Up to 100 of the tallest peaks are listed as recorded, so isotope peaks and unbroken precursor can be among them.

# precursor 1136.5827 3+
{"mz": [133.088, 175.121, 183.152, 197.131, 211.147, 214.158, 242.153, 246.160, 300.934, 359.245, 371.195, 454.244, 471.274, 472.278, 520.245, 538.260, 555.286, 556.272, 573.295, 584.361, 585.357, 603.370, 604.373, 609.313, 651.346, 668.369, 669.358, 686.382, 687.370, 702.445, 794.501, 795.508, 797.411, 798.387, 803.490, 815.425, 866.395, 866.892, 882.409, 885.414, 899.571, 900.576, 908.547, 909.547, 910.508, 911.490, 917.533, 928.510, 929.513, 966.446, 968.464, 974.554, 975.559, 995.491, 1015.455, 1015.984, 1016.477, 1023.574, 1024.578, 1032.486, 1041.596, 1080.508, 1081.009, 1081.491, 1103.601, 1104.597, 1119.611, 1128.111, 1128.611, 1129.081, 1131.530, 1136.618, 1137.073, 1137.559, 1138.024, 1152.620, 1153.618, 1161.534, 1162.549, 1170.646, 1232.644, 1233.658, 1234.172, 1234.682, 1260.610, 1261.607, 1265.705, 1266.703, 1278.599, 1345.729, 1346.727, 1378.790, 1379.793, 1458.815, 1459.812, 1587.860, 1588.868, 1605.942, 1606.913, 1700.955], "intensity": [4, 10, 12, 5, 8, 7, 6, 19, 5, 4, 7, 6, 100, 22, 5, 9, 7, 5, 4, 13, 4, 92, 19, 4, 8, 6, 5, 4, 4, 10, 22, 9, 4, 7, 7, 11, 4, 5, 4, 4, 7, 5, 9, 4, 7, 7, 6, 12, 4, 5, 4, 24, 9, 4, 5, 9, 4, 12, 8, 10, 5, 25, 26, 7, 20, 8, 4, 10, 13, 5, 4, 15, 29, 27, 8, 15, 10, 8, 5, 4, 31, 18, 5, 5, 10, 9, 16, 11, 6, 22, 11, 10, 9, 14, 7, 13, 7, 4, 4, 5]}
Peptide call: AVSDFDHLFEVGEGGNGAQVIIEDNPLLPQAR
Confidence: high
Modifications: none | Chemical formula: C150H231N41O50 | Precursor error: +13.8 ppm | Cleavages seen: 16 of 31 | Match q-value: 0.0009 | Residues the ladder does not order: A1-F5, D6-L8, G12-G17, A18-V20, P26-L27, P29-Q30
Annotation:
175.121 y1
246.160 y2
454.244 y4-NH3
471.274 y4
472.278 y4 iso1
520.245 b5
584.361 y5
794.501 y7
795.508 y7 iso1
866.395 b17^2+
866.892 b17^2+ iso1
885.414 b8
908.547 y8
909.547 y8 iso1
1023.574 y9
1024.578 y9 iso1
1032.486 b9
1152.620 y10
1153.618 y10 iso1
1161.534 b10
1260.610 b11
1261.607 b11 iso1
1265.705 y11
1266.703 y11 iso1
1378.790 y12
1379.793 y12 iso1
Probable second peptide in the scan: LPPEGQEMIFYLMDNGGYAK (2+, m/z 1137.05): b2 211.147, b8 882.409, y9 968.464, y10 1131.530, y11 1278.599

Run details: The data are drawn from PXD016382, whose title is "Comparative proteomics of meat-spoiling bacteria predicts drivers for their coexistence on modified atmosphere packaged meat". Sample details: material: bacterial cells; medium: meat simulation medium; time: exponential growth phase. The peptides come from proteins digested with trypsin. Fragment spectra were generated by HCD and measured on Q Exactive HF-X.